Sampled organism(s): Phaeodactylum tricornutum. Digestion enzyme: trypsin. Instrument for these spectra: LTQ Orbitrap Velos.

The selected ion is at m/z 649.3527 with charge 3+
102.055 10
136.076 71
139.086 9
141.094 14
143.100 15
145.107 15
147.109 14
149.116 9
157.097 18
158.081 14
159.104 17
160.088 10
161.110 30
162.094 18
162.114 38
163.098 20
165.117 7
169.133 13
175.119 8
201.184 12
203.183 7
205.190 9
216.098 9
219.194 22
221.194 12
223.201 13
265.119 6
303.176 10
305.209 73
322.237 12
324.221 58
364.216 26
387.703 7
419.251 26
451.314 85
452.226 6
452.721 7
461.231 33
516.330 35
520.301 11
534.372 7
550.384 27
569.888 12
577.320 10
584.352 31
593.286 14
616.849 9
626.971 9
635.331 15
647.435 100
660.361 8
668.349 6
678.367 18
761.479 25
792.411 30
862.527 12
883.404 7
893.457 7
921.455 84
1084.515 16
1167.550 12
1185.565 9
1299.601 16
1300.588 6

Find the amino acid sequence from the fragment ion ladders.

The precursor sits at m/z 649.3527 with charge 3+, so the neutral mass is 1945.036 Da.

Starting from water plus a proton (19.018), the y series reads from the C-terminus:
y1 451.314: +432.296 = K(+304.21)
y2 550.384: +99.070 = V
y3 647.435: +97.051 = P
y4 761.479: +114.044 = N
y5 862.527: +101.048 = T
The gap from the last y ion to the whole peptide (MH+) is 1083.52, which corresponds to unidentified residues

b ladder from the N-terminus, baseline proton = 1.007:
b1 419.251: +418.244 = N with the terminal +304.21
b2 520.301: +101.050 = T
b3 577.320: +57.019 = G
b4 678.367: +101.047 = T
b5 792.411: +114.044 = N
b6 921.455: +129.044 = E
b7 1084.515: +163.060 = Y
b8 1185.565: +101.050 = T
b9 1299.601: +114.036 = N
(MH+ - H2O) less the final b ion: 628.43 = unidentified residues

Peptide match (itraq8)-NTGTNEYTNPVK(itraq8); calc. mass 1945.037 Da.

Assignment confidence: secure
Explained peaks:
102.055 E immonium
136.076 Y immonium
216.098 internal-TN
265.119 internal-YT
305.209 tag ion
324.221 y3++
419.251 b1
451.314 y1
520.301 b2
550.384 y2
577.320 b3
647.435 y3
660.361 b4-H2O
678.367 b4
761.479 y4
792.411 b5
862.527 y5
893.457 a6
921.455 b6
1084.515 b7
1167.550 b8-H2O
1185.565 b8
1299.601 b9